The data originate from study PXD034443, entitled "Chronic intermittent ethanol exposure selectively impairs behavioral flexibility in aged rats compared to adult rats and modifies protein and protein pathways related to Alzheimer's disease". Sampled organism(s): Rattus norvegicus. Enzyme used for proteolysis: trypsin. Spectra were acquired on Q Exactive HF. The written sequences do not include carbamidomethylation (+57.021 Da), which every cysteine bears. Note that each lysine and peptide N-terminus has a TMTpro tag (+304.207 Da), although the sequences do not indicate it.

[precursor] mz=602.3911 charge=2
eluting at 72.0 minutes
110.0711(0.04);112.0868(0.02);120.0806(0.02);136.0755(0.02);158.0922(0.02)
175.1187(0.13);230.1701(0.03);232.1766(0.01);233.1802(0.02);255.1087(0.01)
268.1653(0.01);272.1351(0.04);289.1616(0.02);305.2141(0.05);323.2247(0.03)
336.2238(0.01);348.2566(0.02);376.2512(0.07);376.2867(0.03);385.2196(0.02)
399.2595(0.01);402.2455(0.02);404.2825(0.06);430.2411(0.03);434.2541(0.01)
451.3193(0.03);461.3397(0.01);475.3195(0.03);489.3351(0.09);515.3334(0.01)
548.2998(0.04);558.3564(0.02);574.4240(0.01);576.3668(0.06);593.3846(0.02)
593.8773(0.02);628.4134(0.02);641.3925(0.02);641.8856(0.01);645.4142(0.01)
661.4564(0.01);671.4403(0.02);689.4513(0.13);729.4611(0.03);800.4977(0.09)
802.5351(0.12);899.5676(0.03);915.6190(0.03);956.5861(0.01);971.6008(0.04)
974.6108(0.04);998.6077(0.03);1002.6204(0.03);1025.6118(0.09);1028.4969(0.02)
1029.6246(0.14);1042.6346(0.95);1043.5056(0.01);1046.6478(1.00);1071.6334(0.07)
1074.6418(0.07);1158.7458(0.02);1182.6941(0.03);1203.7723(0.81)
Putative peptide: VATLLLNR - 99%
Modifications: only the fixed ones | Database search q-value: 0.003
Peaks accounted for: imm. R-NH3 at 112.0868; y1-NH3 at 158.0922; y1 at 175.1187; y2-NH3 at 272.1351; y2 at 289.1616; cleaved tag at 305.2141; a1 at 376.2867; y3-NH3 at 385.2196; y3 at 402.2455; b1 at 404.2825; b2 at 475.3195; y4 at 515.3334; b3-H2O at 558.3564; b3 at 576.3668; prec-H2O++ at 593.3846; prec-NH3++ at 593.8773; y5 at 628.4134; a4 at 661.4564; b4-H2O at 671.4403; b4 at 689.4513; y6 at 729.4611; y7 at 800.4977; b5 at 802.5351; b6 at 915.6190; prec at 1203.7723